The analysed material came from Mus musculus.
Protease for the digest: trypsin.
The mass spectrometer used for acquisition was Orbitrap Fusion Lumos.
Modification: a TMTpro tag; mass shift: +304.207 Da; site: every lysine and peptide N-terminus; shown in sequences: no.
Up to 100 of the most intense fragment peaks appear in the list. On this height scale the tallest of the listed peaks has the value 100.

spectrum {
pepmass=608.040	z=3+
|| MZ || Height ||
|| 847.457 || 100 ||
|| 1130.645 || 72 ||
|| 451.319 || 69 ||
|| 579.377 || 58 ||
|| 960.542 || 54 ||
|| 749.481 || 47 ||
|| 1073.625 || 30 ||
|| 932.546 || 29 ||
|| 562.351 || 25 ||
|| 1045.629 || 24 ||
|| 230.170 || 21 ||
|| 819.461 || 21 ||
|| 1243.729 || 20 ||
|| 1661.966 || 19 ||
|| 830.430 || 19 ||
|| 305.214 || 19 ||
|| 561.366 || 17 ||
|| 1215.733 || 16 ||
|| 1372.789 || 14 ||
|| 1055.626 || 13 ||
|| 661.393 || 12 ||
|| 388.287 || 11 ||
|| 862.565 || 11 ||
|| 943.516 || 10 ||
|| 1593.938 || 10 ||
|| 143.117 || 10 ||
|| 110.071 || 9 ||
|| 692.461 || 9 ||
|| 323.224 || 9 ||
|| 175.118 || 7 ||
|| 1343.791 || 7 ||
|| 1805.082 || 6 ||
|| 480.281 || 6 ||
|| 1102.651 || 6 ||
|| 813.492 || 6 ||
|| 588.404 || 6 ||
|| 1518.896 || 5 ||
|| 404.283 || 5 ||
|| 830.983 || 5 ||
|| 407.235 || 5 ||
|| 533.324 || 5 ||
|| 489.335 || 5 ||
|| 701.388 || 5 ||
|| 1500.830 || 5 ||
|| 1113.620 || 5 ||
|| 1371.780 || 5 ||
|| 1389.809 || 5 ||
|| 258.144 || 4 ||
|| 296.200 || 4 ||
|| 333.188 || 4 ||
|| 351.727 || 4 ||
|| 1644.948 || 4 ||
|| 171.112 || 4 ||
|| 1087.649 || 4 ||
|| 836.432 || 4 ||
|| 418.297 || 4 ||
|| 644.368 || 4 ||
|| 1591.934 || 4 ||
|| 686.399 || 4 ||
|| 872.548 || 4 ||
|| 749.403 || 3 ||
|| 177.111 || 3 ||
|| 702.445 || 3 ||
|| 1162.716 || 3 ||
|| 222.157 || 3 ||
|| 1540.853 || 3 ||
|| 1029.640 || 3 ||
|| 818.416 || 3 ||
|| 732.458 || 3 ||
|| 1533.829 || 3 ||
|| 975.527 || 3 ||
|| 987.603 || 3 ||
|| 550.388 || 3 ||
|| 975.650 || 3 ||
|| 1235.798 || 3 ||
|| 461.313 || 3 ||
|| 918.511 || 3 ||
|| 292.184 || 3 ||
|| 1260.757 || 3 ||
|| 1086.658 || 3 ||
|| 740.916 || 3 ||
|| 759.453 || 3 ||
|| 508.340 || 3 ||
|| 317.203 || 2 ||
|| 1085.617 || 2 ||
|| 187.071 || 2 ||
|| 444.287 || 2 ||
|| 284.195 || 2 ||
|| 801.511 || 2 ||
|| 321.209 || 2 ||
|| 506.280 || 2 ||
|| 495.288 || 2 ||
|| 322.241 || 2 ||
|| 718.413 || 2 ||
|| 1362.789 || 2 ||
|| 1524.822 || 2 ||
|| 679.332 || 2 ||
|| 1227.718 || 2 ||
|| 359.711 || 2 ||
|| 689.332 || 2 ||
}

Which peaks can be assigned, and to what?
y1: 451.319
y2: 579.377
y3: 692.461
y4: 749.481
y5: 862.565
y6: 975.650
b1: 461.313
b3: 661.393
b4: 718.413
b4(2+): 359.711
b5: 847.457
b6: 960.542
b7: 1073.625
b8: 1130.645
b9: 1243.729
b10: 1371.780
b10(2+): 686.399
y2-18: 561.366
y2-17: 562.351
y4-17: 732.458
y10-18: 1343.791
b3-17: 644.368
b4-17: 701.388
b5-17: 830.430
b6-17: 943.516
b8-17: 1113.620
a5: 819.461
a6: 932.546
a7: 1045.629
a8: 1102.651
a9: 1215.733
int(IG-28): 143.117
int(IG): 171.112
int(EG): 187.071
int(IIG): 284.195
whole tag: 305.214

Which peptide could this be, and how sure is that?
RAEGEIIGIQK [99%]